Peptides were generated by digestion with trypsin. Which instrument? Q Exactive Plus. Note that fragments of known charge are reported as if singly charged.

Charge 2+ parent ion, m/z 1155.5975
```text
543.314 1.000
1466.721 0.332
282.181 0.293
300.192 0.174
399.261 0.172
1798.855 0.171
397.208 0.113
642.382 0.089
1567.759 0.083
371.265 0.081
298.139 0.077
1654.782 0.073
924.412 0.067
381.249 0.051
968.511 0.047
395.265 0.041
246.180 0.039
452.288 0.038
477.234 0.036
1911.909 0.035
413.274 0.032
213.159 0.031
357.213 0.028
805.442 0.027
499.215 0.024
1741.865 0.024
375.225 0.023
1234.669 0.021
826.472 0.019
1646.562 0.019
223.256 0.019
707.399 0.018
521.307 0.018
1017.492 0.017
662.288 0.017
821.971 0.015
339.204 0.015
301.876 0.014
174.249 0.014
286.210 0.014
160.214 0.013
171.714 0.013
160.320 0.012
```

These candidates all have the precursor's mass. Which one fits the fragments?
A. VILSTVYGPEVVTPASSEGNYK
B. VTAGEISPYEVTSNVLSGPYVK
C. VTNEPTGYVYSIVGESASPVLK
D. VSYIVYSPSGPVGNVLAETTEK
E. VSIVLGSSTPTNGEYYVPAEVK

The peptide is VSIVLGSSTPTNGEYYVPAEVK (E).

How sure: 99%
Labelled peaks: internal IV 213.159; y2 246.180; b3-H2O 282.181; internal PAE 298.139; b3 300.192; y3-H2O 357.213; a4 371.265; y3 375.225; b4-H2O 381.249; internal VPAE 397.208; b4 399.261; internal SIVL 413.274; internal PTNGE 499.215; y5 543.314; y6 642.382; y7 805.442; b9-H2O 826.472; y8 968.511; y13 1466.721; y14 1567.759; y15 1654.782; y17 1798.855; y18 1911.909